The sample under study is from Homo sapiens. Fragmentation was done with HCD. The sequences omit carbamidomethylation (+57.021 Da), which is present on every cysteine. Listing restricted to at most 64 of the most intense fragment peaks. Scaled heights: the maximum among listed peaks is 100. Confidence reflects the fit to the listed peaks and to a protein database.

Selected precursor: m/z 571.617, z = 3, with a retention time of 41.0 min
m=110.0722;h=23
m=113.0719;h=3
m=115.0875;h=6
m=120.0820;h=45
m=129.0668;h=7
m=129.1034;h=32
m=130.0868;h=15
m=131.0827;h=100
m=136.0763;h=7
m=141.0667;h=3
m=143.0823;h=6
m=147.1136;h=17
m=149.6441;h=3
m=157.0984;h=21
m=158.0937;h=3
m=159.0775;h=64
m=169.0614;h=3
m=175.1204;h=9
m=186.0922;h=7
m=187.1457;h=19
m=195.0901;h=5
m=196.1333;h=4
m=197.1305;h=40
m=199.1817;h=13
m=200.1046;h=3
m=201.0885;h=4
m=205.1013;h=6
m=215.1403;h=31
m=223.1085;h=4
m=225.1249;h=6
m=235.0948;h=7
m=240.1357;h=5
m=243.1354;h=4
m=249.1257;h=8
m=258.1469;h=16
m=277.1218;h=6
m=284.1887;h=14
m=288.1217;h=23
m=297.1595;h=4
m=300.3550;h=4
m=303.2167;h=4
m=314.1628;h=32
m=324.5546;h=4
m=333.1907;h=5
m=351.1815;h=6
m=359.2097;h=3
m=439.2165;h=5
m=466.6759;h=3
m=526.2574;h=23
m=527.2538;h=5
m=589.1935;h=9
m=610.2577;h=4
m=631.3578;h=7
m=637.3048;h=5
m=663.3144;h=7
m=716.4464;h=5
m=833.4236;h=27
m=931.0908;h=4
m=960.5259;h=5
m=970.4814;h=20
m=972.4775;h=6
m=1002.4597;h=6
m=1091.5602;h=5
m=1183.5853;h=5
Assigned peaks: imm H at 110.0722, y1-H2O at 129.1034, y1-NH3 at 130.0868, a2 at 131.0827, imm Y at 136.0763, b2-H2O at 141.0667, y1 at 147.1136, int. GV at 157.0984, b2 at 159.0775, int. HG at 195.0901, int. AQ[+0.9840] at 201.0885, int. Q[+0.9840]I-CO at 215.1403, int. Q[+0.9840]I at 243.1354, y2-H2O at 258.1469, b3 at 288.1217, int. GGVH at 351.1815, y3 at 439.2165, y4 at 526.2574, y5 at 663.3144, y7 at 833.4236, y8 at 970.4814, y11 at 1183.5853
Candidate sequences: {"SAQ[+0.9840]IEGGVHGLHSYEK": "99%"}
Modifications: deamidation on Q3 | Elemental formula: C74H113N21O26 | Bond coverage: 9 of 15 | Protein: Inosine-5'-monophosphate dehydrogenase 1 (IMPDH1, P20839) | Protein's organism: Homo sapiens | Precursor neutral mass: 1711.829 Da | Order not fixed by the main ion series: S1-A2, I4-E5, G6-V8, G10-L11, Y14-E15